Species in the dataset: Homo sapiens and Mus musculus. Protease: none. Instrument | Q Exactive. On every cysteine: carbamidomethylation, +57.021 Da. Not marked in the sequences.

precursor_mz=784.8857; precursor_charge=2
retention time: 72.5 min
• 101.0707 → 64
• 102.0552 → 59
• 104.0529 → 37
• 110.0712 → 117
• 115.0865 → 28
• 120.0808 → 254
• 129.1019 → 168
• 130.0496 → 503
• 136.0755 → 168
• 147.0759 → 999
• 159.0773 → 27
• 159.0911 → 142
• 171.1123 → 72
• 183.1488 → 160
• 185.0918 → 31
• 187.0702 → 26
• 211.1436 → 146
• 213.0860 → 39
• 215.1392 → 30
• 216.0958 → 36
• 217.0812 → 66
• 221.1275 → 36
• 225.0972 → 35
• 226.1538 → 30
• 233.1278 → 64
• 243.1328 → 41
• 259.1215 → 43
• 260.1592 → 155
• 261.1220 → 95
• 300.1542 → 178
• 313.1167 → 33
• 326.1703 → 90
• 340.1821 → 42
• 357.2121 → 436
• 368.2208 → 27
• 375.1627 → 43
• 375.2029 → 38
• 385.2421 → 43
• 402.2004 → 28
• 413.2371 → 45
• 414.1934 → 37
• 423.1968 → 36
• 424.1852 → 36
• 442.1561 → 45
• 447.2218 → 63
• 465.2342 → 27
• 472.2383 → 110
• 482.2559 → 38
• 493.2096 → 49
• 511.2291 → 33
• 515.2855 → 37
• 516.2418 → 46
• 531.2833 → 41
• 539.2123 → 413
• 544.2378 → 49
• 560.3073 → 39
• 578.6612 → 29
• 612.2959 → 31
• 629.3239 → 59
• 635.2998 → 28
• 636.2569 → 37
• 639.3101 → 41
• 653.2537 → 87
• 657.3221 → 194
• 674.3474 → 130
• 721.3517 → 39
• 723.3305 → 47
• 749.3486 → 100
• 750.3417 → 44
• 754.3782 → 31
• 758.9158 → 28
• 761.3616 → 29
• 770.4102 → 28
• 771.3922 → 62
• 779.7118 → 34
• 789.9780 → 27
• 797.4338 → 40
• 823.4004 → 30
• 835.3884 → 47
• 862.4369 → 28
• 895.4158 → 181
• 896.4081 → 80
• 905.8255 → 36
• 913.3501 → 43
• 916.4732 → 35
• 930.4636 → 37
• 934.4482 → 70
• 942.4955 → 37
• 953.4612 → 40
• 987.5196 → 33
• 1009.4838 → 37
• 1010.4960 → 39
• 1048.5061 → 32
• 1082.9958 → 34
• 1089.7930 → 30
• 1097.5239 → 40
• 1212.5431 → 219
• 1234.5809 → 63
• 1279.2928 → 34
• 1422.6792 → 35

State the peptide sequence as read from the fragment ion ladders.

In neutral form, the 2+ precursor at m/z 784.8857 has a mass of 1567.757 Da.

In the y series, reading runs from the C-terminus and begins at water plus a proton (19.018):
y1 147.0759: +128.0581 = Q
y2 260.1592: +113.0833 = L/I
y3 357.2121: +97.0529 = P
y4 472.2383: +115.0262 = D
y5 635.2998: +163.0615 = Y
y7 895.4158: +260.1160 = a gap (could be L/I + M(+15.99), or P + Y, in either order)
Taking the last y ion from MH+ leaves 673.35 = unidentified residues

b-ion series, N-terminus onward, starting at 1.007 (a proton):
b2 171.1123: +170.1050 = a gap (could be A + V, or G + L/I, in either order)
b3 300.1542: +129.0419 = E
b4 413.2371: +113.0829 = L/I
b5 560.3073: +147.0702 = F
b6 674.3474: +114.0401 = N
b7 771.3922: +97.0448 = P
b9 1097.5239: +326.1317 = maybe Y + Y
b10 1212.5431: +115.0192 = D
b12 1422.6792: +210.1361 = a gap (could be L/I + P, in either order)
Last b -> MH+ - H2O (whole peptide): 128.07 = Q

Across the two ladders, b 771.3922 to the complement of y 635.2998: 163.08 = Y

These singly charged ions give only part of the sequence: [170.1050]ELFNPYYDPLQ. Any L could be I.

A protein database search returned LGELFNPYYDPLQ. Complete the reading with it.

170.1050 = LG (calculated 170.106)
Total: 1567.756 Da calculated, 1567.757 Da from the precursor.

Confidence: firm
Peak labels:
101.0707 immonium Q
102.0552 immonium E
120.0808 immonium F
130.0496 y1-NH3
136.0755 immonium Y
147.0759 y1
159.0773 internal GE-CO
171.1123 b2
183.1488 internal PL-CO
185.0918 internal DP-CO
187.0702 internal GE
211.1436 internal PL
213.0860 internal DP
233.1278 internal PY-CO
243.1328 y2-NH3
260.1592 y2
261.1220 internal PY
300.1542 b3
326.1703 internal DPL
340.1821 y3-NH3
357.2121 y3
375.1627 internal NPY
375.2029 internal LFN
385.2421 a4
413.2371 b4
424.1852 internal PYY
442.1561 internal YYD
447.2218 internal GELF
472.2383 y4
539.2123 internal PYYD
560.3073 b5
635.2998 y5
657.3221 b6-NH3
674.3474 b6
749.3486 internal PYYDPL
754.3782 b7-NH3
771.3922 b7
895.4158 y7
1097.5239 b9
1212.5431 b10
1422.6792 b12